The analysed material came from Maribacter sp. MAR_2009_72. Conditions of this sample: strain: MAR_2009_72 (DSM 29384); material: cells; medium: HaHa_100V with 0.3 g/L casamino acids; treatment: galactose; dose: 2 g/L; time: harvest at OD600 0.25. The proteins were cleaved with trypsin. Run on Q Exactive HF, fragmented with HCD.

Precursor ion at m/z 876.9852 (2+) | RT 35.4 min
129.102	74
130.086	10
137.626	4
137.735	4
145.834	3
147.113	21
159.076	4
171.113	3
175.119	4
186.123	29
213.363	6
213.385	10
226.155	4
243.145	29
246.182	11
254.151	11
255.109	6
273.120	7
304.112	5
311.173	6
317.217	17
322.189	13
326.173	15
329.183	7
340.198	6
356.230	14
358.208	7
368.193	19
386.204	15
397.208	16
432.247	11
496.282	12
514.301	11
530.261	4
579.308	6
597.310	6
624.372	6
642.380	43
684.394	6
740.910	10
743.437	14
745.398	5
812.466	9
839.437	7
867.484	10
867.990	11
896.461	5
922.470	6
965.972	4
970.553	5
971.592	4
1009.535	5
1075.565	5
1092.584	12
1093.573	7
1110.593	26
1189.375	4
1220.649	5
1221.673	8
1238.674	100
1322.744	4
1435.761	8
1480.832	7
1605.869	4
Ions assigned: y12 = 1238.674; y1-H2O = 129.102; y6 = 642.380; int(GGK) = 243.145; int(GK) = 186.123; b12 = 1110.593; y1 = 147.113; b5-H2O = 368.193; y3 = 317.217; int(PIDA) = 397.208; b5 = 386.204; int(PID) = 326.173; int(IGGK) = 356.230; y7 = 743.437; b6-H2O = 496.282; b12-H2O = 1092.584; b6 = 514.301; y4 = 432.247; p-NH3++ = 867.990; b3-H2O = 254.151; y2 = 246.182; y1-NH3 = 130.086; y15++ = 740.910; p-H2O++ = 867.484; b15 = 1435.761; b4 = 329.183; a5 = 358.208; b12-NH3 = 1093.573; y15 = 1480.832; y6-H2O = 624.372; b4-H2O = 311.173; int(GGKP) = 340.198; b11 = 1009.535; y9 = 970.553; y12-H2O = 1220.649; b16-NH3++ = 745.398; b10 = 896.461; int(KP) = 226.155; b17 = 1605.869; b2 = 159.076; int(IG) = 171.113
Sequence: GTIGGKPGNNLTPIDAVK picked at isotope +1
Estimated confidence: 90%
Mods: none
Chemical formula: C76H130N22O25
Theoretical neutral mass: 1750.9577 Da
Explained intensity: 82%